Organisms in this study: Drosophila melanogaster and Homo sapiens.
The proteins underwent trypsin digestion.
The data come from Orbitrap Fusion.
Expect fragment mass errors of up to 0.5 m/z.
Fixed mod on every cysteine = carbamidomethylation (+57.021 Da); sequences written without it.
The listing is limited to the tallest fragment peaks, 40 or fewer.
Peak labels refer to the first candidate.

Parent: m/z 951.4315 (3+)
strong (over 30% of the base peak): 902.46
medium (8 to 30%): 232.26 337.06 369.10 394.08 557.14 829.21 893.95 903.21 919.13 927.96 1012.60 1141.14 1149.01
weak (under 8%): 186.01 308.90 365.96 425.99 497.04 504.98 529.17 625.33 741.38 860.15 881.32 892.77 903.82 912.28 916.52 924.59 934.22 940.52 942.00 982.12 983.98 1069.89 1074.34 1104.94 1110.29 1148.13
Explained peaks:
369.10: y3
497.04: y4
625.33: y5
881.32: y7
902.46: y15++
983.98: y16++
1012.60: y17++
1104.94: y19++
1149.01: y20++
337.06: b4
394.08: b5
557.14: b6
829.21: b9
893.95: y15-NH3++
529.17: a6
Rank 1: (pyro)-QPGAGYSNAGYPGQQQQQQQQQQHGR
How sure: very high
Alternative assignments: none
Modified residues: cyclisation to pyroglutamate on the N-terminus | Error: -1.5 ppm | Share of listed intensity explained: 61% | Species: Drosophila melanogaster